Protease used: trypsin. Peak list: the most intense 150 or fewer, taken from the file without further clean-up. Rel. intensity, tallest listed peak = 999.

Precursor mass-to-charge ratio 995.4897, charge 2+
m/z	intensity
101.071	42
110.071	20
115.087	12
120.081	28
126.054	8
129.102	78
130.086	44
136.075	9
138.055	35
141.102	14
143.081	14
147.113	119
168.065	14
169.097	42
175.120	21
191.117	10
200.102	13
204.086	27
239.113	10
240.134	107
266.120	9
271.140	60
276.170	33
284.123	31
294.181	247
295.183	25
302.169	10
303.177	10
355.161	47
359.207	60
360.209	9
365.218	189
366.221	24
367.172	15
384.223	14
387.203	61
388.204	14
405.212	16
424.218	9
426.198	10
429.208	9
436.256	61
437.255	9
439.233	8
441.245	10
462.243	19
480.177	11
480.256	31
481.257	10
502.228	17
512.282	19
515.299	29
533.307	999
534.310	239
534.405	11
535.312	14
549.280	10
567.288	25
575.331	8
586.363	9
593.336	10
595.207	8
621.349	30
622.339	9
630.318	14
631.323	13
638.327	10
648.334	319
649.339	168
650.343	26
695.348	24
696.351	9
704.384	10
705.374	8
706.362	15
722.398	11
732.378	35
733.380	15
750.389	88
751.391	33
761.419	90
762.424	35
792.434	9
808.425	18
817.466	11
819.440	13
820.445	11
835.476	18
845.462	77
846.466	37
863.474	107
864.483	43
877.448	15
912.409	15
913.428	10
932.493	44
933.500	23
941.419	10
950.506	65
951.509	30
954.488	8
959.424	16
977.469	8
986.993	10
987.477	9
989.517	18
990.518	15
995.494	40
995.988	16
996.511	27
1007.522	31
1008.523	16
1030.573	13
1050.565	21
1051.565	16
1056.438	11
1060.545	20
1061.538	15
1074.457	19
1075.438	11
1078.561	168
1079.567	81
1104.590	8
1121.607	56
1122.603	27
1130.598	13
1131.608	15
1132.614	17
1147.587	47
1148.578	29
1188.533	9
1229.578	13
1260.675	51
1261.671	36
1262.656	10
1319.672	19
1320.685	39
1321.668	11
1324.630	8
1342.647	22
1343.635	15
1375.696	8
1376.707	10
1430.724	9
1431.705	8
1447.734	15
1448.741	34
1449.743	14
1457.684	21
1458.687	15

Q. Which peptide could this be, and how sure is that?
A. AAQIGAHTLSGAC(triox)LDPAAFK
Assignment confidence: 90%

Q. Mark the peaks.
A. 101.071 [Q immonium], 110.071 [H immonium], 115.087 [a2+], 120.081 [F immonium], 129.102 [y1-H2O+], 130.086 [y1-NH3+], 141.102 [internal PA-CO], 143.081 [b2+], 147.113 [y1+], 169.097 [internal PA], 200.102 [internal AQ], 239.113 [internal HT], 240.134 [internal PAA], 271.140 [b3+], 276.170 [y2-H2O+], 284.123 [internal DPA], 294.181 [y2+], 295.183 [y2+ 13C], 302.169 [internal TLS], 355.161 [internal DPAA], 365.218 [y3+], 366.221 [y3+ 13C], 367.172 [internal GAHT], 384.223 [b4+], 387.203 [internal PAAF], 388.204 [internal PAAF 13C], 424.218 [b5-NH3+], 436.256 [y4+], 437.255 [y4+ 13C], 439.233 [internal HTLS], 441.245 [b5+], 512.282 [b6+], 533.307 [y5+], 534.310 [y5+ 13C], 535.312 [y5+ 13C2], 630.318 [y6-H2O+], 648.334 [y6+], 649.339 [y6+ 13C], 650.343 [y6+ 13C2], 722.398 [a8+], 732.378 [b8-H2O+], 733.380 [b8-H2O+ 13C], 750.389 [b8+], 751.391 [b8+ 13C], 761.419 [y7+], 762.424 [y7+ 13C], 835.476 [a9+], 845.462 [b9-H2O+], 846.466 [b9-H2O+ 13C], 863.474 [b9+], 864.483 [b9+ 13C], 912.409 [y8+], 913.428 [b19-H2O++], 932.493 [b10-H2O+], 933.500 [b10-H2O+ 13C], 950.506 [b10+], 951.509 [b10+ 13C], 989.517 [b11-H2O+], 990.518 [b11-H2O+ 13C], 995.494 [precursor++], 995.988 [precursor++ 13C], 1007.522 [b11+], 1008.523 [b11+ 13C], 1050.565 [a12+], 1051.565 [a12+ 13C], 1060.545 [b12-H2O+], 1078.561 [b12+], 1079.567 [b12+ 13C], 1324.630 [b14-H2O+], 1342.647 [b14+]

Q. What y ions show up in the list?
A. y1, y2, y3, y4, y5, y6, y7 and y8.

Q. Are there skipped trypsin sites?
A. Missed cleavages: none.